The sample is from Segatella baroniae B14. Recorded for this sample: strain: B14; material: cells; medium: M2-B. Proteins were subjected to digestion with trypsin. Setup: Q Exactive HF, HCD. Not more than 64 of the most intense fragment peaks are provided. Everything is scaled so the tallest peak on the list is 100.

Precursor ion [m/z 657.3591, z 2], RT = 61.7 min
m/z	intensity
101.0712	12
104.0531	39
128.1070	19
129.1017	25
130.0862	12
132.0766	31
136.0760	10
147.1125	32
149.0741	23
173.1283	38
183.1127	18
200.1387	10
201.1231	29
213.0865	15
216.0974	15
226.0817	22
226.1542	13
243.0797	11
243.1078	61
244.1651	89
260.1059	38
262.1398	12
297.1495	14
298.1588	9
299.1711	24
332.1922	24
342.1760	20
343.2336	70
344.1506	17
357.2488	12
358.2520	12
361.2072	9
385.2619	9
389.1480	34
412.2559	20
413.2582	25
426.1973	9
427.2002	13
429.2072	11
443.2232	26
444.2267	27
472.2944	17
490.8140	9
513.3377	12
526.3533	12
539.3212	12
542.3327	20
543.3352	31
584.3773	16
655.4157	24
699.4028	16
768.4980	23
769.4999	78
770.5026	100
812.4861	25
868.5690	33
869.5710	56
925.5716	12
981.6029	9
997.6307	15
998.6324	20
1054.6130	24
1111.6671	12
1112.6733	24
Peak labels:
- Q immonium, 101.0712
- M immonium, 104.0531
- y1-H2O, 129.1017
- y1-NH3, 130.0862
- y1, 147.1125
- b2-NH3, 243.0797
- b2, 260.1059
- y3, 343.2336
- b3, 389.1480
- y5, 513.3377
- y6, 584.3773
- y7, 699.4028
- y8, 812.4861
- y9, 925.5716
- y10, 1054.6130
Potential peptides:
  MQEIIDAGIPVK, probability 0.98
Chemical formula: C58H100N14O18S | Precursor error: -1.8 ppm | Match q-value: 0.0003 | Residues the ladder does not order: M1-Q2, G8-I9, P10-V11